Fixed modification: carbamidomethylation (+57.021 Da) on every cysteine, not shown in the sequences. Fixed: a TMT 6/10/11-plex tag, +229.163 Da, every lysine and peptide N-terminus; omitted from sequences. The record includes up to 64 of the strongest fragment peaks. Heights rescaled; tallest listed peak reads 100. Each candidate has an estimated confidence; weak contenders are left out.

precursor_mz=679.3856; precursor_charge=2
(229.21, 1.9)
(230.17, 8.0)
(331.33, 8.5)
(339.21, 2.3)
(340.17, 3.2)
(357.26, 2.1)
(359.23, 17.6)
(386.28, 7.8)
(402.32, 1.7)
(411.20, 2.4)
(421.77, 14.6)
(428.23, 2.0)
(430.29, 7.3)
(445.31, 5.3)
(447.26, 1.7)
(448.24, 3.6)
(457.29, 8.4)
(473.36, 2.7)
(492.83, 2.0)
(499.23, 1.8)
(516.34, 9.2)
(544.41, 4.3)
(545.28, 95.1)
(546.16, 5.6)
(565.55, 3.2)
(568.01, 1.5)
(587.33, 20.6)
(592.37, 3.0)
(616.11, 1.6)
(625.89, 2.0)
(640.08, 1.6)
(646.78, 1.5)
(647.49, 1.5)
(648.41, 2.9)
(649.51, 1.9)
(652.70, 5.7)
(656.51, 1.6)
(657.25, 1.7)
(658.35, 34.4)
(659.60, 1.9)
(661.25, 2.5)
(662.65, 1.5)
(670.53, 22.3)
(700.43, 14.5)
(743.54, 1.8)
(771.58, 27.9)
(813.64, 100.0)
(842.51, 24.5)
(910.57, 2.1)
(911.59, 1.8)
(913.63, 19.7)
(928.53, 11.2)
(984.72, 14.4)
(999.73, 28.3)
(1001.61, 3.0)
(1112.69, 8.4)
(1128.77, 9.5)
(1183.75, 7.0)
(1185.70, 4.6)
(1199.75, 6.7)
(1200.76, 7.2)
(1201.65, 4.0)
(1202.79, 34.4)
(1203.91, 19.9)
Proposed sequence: EADLLAAAQAR
Probability correct: 99%
Could also be: none found
Chemical formula: C55[13C]4H101N16[15N]O19 | Calculated mass: 1356.7564 Da | Precursor error: +0.2 ppm | Intensity explained: 71% | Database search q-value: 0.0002 | Protein match: SNW/SKI-interacting protein A (PAPYR_106, A0ABQ8UUV9) | Location: 265-275 | Taxon: Paratrimastix pyriformis | Measured neutral mass: 1356.757 Da
Annotated peaks: {"a(1)": 331.33, "y(3)-NH3": 357.26, "b(1)": 359.23, "a(2)": 402.32, "b(2)": 430.29, "y(4)": 445.31, "y(5)": 516.34, "b(3)": 545.28, "b(3) iso1": 546.16, "y(6)": 587.33, "b(4)": 658.35, "prec-H2O^2": 670.53, "y(7)": 700.43, "b(5)": 771.58, "y(8)": 813.64, "b(6)": 842.51, "y(9)-H2O": 910.57, "b(7)": 913.63, "y(9)": 928.53, "b(8)": 984.72, "y(10)": 999.73, "b(9)": 1112.69, "b(10)": 1183.75}

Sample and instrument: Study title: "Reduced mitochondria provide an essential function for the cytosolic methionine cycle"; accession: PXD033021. organism=Paratrimastix pyriformis. Conditions of this sample: material: cells; tmt channels: differential centrifugation subcellular fractions (LOPIT). The sample was digested using trypsin. Precursors were fragmented using CID; instrument: Orbitrap Fusion. Fragment tolerance: 0.5 m/z.